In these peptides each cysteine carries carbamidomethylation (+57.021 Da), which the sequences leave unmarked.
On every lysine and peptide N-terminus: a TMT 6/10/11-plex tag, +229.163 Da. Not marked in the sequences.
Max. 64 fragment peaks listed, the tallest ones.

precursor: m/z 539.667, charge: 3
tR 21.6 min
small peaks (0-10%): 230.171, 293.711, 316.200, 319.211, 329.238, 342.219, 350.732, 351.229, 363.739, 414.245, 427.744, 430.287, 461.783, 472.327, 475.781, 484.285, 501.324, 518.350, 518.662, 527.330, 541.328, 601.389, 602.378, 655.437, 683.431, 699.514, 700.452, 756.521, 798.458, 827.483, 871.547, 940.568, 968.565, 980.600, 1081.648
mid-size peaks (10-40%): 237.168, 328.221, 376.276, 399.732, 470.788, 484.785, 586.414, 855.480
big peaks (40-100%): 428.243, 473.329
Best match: VTAM[+15.9949]VNGLLPK
Match confidence: near certain
Runners-up: n/a
Modifications: oxidation on M4; Theoretical neutral mass: 1615.9737 Da; Cleavages seen: 7 of 10; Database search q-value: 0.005; Precursor neutral mass: 1615.979 Da; Order not shown by the fragments: M4-N6, G7-L8
Matched peaks:
230.171,intact tag
237.168,y2++
293.711,y3++
329.238,b1
376.276,y1
430.287,b2
473.329,y2
501.324,b3
586.414,y3
683.431,b5-CH4SO
756.521,y5

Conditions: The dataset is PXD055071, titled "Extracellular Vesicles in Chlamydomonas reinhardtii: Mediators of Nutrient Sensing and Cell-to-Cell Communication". This sample is of Chlamydomonas reinhardtii origin. Sample details: material: extracellular vesicles from culture medium. The proteins had been digested by trypsin. The fragmentation method was HCD, and the measurements were made on Orbitrap Fusion.